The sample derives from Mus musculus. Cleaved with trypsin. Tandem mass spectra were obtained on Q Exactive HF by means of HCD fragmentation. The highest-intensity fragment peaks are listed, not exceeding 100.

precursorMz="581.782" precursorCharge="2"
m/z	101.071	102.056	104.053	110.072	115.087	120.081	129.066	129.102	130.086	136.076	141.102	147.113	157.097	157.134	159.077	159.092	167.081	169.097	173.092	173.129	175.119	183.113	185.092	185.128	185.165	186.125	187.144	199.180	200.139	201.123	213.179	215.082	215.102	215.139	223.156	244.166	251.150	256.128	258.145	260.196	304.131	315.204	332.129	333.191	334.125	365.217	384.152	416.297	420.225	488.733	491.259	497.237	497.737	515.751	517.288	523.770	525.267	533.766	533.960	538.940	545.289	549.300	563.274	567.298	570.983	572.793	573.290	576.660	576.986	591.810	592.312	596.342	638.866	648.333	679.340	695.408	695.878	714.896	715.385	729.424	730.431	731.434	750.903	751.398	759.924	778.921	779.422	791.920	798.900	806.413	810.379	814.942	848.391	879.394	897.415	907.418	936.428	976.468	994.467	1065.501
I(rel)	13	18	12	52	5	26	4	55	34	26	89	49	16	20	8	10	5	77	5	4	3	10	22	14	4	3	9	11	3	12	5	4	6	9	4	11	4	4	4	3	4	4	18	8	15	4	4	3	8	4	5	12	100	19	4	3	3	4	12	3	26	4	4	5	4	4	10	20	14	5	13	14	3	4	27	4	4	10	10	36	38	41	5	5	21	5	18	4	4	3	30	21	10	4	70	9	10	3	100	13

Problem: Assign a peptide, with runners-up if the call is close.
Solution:
- PAPSMSTASWK (very strong, 99%)

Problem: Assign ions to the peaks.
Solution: 497.737: y9++; 994.467: y9; 141.102: a2; 169.097: b2; 897.415: y8; 129.102: y1-H2O; 147.113: y1; 130.086: y1-NH3; 810.379: y7; 679.340: y6; 185.092: int(PS); 157.097: int(PS-CO); 592.312: y5; 1065.501: y10; 104.053: imm(M); 159.092: imm(W); 333.191: y2; 420.225: y3; 159.077: int(AS); 491.259: y4; 173.092: int(TA); 167.081: int(PS-H2O); 879.394: y8-H2O; 256.128: int(APS); 488.733: y9-H2O++; 976.468: y9-H2O

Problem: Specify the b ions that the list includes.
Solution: b2.

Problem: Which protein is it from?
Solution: Chromosome alignment-maintaining phosphoprotein 1 (Champ1, Q8K327), residues 351 to 361.